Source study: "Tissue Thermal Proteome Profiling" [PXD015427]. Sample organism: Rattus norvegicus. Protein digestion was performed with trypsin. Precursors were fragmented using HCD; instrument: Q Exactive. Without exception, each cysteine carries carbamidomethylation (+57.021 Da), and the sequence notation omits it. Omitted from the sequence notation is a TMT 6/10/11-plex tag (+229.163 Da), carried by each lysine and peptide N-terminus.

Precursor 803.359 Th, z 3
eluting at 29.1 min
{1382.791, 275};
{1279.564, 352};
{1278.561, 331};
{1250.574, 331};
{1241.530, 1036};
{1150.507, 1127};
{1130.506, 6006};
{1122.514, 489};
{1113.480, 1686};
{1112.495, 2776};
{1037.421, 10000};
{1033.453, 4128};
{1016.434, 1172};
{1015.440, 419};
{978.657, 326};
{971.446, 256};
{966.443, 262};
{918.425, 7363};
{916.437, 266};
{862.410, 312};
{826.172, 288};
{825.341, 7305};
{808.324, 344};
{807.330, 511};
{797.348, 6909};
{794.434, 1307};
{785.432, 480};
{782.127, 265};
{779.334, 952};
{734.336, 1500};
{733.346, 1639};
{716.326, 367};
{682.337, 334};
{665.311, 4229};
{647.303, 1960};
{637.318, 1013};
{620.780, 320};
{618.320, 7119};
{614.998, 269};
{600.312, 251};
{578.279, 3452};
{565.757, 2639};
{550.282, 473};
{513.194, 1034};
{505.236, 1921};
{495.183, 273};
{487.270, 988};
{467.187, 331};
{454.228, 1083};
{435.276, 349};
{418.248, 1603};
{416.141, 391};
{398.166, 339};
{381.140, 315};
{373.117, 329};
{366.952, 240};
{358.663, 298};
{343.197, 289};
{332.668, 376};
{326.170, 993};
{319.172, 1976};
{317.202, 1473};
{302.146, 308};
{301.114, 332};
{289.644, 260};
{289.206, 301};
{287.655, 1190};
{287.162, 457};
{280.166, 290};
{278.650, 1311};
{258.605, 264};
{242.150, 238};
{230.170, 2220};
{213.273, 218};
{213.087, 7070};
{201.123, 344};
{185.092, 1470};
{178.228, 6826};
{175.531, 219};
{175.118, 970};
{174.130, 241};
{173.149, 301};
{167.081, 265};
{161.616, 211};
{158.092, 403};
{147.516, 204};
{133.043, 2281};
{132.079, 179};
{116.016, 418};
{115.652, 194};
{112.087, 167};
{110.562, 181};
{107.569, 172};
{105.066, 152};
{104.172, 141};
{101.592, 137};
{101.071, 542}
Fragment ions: y1 = 175.118, y3 = 319.172, y5 = 505.236, y6 = 618.320, y7 = 733.346, y9 = 918.425, y10 = 1033.453, y11 = 1130.506, y11^2 = 565.757, b1 = 317.202, b2 = 418.248, b3 = 578.279, b4 = 665.311, b5 = 825.341, b7 = 1037.421, b8 = 1150.507, b9 = 1278.561, y1-NH3 = 158.092, y3-NH3 = 302.146, y6-H2O = 600.312, y7-NH3 = 716.326, y7-NH3^2 = 358.663, y10-H2O = 1015.440, y10-NH3 = 1016.434, y11-H2O = 1112.495, y11-NH3 = 1113.480, y12-NH3 = 1241.530, y12-H2O^2 = 620.780, b4-H2O = 647.303, b5-H2O = 807.330, a1 = 289.206, a3 = 550.282, a4 = 637.318, a8 = 1122.514, a9 = 1250.574, parent-H2O^3 = 797.348, int(PD-CO) = 185.092, int(PD) = 213.087, int(LQ) = 242.150, int(N[Deamidated]GQ) = 301.114, int(PDL) = 326.170, int(CPD) = 373.117, int(QPN[Deamidated]G) = 398.166, int(N[Deamidated]GQD) = 416.141, int(PDLQ) = 454.228, int(PN[Deamidated]GQD) = 513.194, imm(Q) = 101.071, imm(R-NH3) = 112.087, imm(C(cam)) = 133.043, tag ion = 230.170, b9 iso1 = 1279.564
Assignment: STCSCPDLQPN[Deamidated]GQDLGESGR
Probability: 0.90
Elemental formula: C92[13C]4H155N28[15N]O39S2
Calculated mass: 2407.0583 Da
Bonds covered: 15 of 19
Source protein: Nardilysin (Nrdc, P47245)
Taxon: Rattus norvegicus
Measured neutral mass: 2407.055 Da